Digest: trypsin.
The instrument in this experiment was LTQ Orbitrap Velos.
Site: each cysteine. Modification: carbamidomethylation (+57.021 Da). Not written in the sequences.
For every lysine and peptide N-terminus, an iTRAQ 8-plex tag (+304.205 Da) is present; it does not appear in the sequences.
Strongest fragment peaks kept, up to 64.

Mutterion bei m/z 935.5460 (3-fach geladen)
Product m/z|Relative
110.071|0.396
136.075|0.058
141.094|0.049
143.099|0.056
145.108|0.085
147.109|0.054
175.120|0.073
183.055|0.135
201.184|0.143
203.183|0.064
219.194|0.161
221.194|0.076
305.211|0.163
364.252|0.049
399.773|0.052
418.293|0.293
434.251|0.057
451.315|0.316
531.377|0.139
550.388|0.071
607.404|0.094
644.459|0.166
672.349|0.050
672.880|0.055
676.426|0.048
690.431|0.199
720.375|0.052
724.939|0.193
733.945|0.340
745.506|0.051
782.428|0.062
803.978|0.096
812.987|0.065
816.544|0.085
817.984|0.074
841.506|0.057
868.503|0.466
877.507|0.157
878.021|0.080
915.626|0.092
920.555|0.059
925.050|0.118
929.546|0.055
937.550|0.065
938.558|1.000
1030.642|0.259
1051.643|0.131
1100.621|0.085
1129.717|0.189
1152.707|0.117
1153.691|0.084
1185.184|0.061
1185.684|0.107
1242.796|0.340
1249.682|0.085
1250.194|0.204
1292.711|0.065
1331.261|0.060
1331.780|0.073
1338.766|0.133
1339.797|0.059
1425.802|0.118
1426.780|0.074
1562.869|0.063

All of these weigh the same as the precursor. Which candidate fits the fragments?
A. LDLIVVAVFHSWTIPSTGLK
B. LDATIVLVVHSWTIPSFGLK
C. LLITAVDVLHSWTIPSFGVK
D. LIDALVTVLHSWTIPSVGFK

The peptide is LLITAVDVLHSWTIPSFGVK (C).

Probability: 0.90
Peak annotations: {"y1 +K": 451.315, "y2 +V": 550.388, "y3 +G": 607.404, "y5 +SF": 841.506, "y6 +P": 938.558, "y7 +I": 1051.643, "y8 +T": 1152.707, "y9 +W": 1338.766, "y10 +S": 1425.802, "y11 +H": 1562.869, "b1 +L": 418.293, "b2 +L": 531.377, "b3 +I": 644.459, "b4 +T": 745.506, "b5 +A": 816.544, "b6 +V": 915.626, "b7 +D": 1030.642, "b8 +V": 1129.717, "b9 +L": 1242.796, "b10 2+ +H": 690.431, "b11 2+ +S": 733.945, "b13 2+ +WT": 877.507, "y6-H2O": 920.555, "y19-H2O 2+": 1185.184, "y19-NH3 2+": 1185.684, "b11-H2O 2+": 724.939, "b12-H2O 2+": 817.984, "b13-H2O 2+": 868.503, "b14-H2O 2+": 925.050, "precursor-H2O 3+": 929.546, "imm. H": 110.071, "cleaved tag": 305.211}